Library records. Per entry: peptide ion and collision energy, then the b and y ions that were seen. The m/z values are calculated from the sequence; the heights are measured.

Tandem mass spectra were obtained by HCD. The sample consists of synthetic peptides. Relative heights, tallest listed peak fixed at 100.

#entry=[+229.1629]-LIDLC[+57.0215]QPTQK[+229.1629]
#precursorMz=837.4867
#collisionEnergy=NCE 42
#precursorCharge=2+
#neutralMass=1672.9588
m/e  rel_int  label
343.254  83.0  b1
376.276  37.0  y1
456.338  23.0  b2
504.334  18.0  y2
571.365  100.0  b3
605.382  8.0  y3
684.449  19.0  b4
702.435  48.0  y4
830.493  2.0  y5
844.480  13.0  b5
972.539  7.0  b6
990.524  3.0  y6
1103.608  3.0  y7
1218.635  1.0  y8
1331.719  1.0  y9

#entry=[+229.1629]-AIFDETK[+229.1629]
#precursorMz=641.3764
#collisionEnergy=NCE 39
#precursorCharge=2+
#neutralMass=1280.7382
m/e  rel_int  label
301.207  100.0  b1
376.276  64.0  y1
414.291  61.0  b2
477.323  40.0  y2
561.360  23.0  b3
606.366  53.0  y3
676.387  43.0  b4
721.393  24.0  y4
805.429  21.0  b5
868.461  40.0  y5
906.477  11.0  b6
981.545  21.0  y6

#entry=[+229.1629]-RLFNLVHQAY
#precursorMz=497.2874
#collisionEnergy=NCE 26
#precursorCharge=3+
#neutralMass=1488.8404
m/e  rel_int  label
182.081  9.0  y1
253.118  6.0  y2
381.177  2.0  y3
486.813  29.0  b6^2
518.236  2.0  y4
555.343  100.0  b7^2
619.372  17.0  b8^2
654.891  6.0  b9^2
873.551  1.0  b5
972.619  10.0  b6

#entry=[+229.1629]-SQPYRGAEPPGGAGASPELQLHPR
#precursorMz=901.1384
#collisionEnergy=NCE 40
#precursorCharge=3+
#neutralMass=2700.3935
m/e  rel_int  label
175.119  71.4  y1
272.172  66.7  y2
317.202  42.8  b1
409.231  28.6  y3
431.243  14.3  b5^2
445.261  81.0  b2
495.272  19.0  b7^2
522.315  19.0  y4
559.793  100.0  b8^2
608.320  47.6  b9^2
650.373  28.6  y5
656.846  9.5  b10^2
685.357  9.5  b11^2
705.377  19.0  b4
713.867  23.8  b12^2
743.892  9.5  y15^2
749.386  14.3  b13^2
763.457  57.1  y6
777.897  47.6  b14^2
792.418  19.0  y16^2
813.415  33.3  b15^2
856.931  52.4  b16^2
892.500  19.0  y7
969.979  38.1  b18^2
989.553  100.0  y8
1026.521  9.5  b19^2
1076.585  42.8  y9
1118.579  71.4  b8
1129.077  19.0  y22^2
1147.622  19.0  y10
1204.643  38.1  y11
1215.622  14.3  b22^2
1264.148  9.5  b23^2
1275.680  14.3  y12
1332.702  14.3  y13
1389.723  28.6  y14
1486.776  38.1  y15
1583.829  52.4  y16

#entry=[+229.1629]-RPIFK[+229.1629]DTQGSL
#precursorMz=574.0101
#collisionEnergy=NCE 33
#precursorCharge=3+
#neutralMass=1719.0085
m/e  rel_int  label
132.102  30.8  y1
193.639  15.4  b1^2
219.134  30.8  y2
276.155  7.7  y3
298.708  3.8  b3^2
386.271  15.4  b1
404.214  3.8  y4
505.262  19.2  y5
550.871  7.7  b5^2
608.384  100.0  b6^2
658.908  15.4  b7^2
722.937  23.1  b8^2
751.448  30.8  b9^2
794.964  15.4  b10^2

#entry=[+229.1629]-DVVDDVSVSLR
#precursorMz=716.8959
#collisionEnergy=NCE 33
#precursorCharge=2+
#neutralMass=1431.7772
m/e  rel_int  label
175.119  70.0  y1
288.203  13.0  y2
345.197  63.0  b1
375.235  6.0  y3
444.266  32.0  b2
543.334  21.0  b3
561.336  11.0  y5
658.361  49.0  b4
660.404  100.0  y6
773.388  83.0  b5
775.431  55.0  y7
872.456  21.0  b6
890.458  18.0  y8
989.526  18.0  y9
1058.557  9.0  b8
1088.595  28.0  y10
1145.589  23.0  b9
1258.673  9.0  b10

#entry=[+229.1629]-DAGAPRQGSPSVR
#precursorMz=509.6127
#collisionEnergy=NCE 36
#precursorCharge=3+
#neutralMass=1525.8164
m/e  rel_int  label
175.119  100.0  y1
229.640  2.9  y4^2
274.187  8.6  y2
345.197  25.7  b1
399.227  22.9  b6^2
458.272  22.9  y4
473.256  31.4  b3
491.767  5.7  b8^2
492.273  14.3  y9^2
535.283  34.3  b9^2
544.293  82.9  b4
545.304  37.1  y5
556.302  8.6  y11^2
591.821  80.0  y12^2
602.326  34.3  y6
627.325  80.0  b11^2
641.346  5.7  b5
676.860  34.3  b12^2
730.384  22.9  y7

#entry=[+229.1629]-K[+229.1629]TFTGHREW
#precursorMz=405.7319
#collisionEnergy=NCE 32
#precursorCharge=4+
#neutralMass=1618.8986
m/e  rel_int  label
205.097  6.0  y1
294.218  22.0  b1^2
314.154  24.0  y4^2
342.664  9.0  y5^2
344.742  100.0  b2^2
393.188  3.0  y6^2
418.276  66.0  b3^2
429.596  11.0  b7^3
468.800  25.0  b4^2
472.610  14.0  b8^3
490.241  44.0  y3
497.310  58.0  b5^2
565.840  11.0  b6^2
627.300  38.0  y4
684.321  56.0  y5
785.369  20.0  y6
932.437  3.0  y7

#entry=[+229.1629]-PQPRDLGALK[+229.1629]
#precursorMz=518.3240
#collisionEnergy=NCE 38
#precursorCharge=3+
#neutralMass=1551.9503
m/e  rel_int  label
245.184  6.0  y2^2
327.223  2.0  b1
354.721  25.0  b4^2
376.276  90.0  y1
412.235  94.0  b5^2
455.282  92.0  b2
468.777  6.0  b6^2
489.360  60.0  y2
497.288  14.0  b7^2
532.806  22.0  b8^2
549.845  30.0  y8^2
560.397  27.0  y3
589.348  14.0  b9^2
613.875  10.0  y9^2
617.418  100.0  y4
730.502  39.0  y5
823.462  9.0  b5
845.529  18.0  y6
1064.605  4.0  b8

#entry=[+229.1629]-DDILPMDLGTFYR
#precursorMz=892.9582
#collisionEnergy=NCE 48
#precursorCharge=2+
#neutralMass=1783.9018
m/e  rel_int  label
175.119  16.0  y1
338.182  4.0  y2
345.197  18.0  b1
460.224  100.0  b2
485.251  2.0  y3
573.308  20.0  b3
643.320  1.0  y5
686.392  14.0  b4
756.404  11.0  y6
1029.512  3.0  b7
1099.524  1.0  y9

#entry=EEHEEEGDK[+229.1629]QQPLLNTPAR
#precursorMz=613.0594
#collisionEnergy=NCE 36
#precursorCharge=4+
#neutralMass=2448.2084
m/e  rel_int  label
175.119  25.9  y1
246.156  1.9  y2
259.092  1.9  b2
343.209  24.1  y3
396.151  20.4  b3
438.200  7.4  b9^3
441.264  9.3  y8^2
444.257  18.5  y4
478.167  5.6  b8^2
480.886  5.6  b10^3
523.572  7.4  b11^3
525.194  16.7  b4
537.312  3.7  y12^3
558.299  92.6  y5
599.334  3.7  y14^3
654.237  13.0  b5
656.796  57.4  b9^2
671.383  100.0  y6
720.826  38.9  b10^2
783.279  13.0  b6
784.468  16.7  y7
784.855  48.1  b11^2
881.520  81.5  y8
889.923  5.6  b13^2
955.328  9.3  b8

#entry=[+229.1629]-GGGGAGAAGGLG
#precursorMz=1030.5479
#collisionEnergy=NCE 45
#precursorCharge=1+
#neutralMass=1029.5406
m/e  rel_int  label
287.192  45.0  b1
344.213  36.0  b2
401.235  66.0  b3
458.256  50.0  b4
529.293  100.0  b5
586.315  76.0  b6
657.352  26.0  b7
728.389  18.0  b8
785.410  7.0  b9

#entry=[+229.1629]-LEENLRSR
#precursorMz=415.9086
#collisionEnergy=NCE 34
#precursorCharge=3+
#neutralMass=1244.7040
m/e  rel_int  label
175.119  44.0  y1
209.630  6.0  y3^2
262.151  63.0  y2
266.172  15.0  y4^2
323.193  91.0  y5^2
343.254  60.0  b1
387.714  74.0  y6^2
418.252  3.0  y3
452.236  30.0  y7^2
472.297  100.0  b2
492.787  20.0  b6^2
531.336  4.0  y4
601.339  66.0  b3
645.379  3.0  y5
715.382  38.0  b4
828.466  6.0  b5
903.464  3.0  y7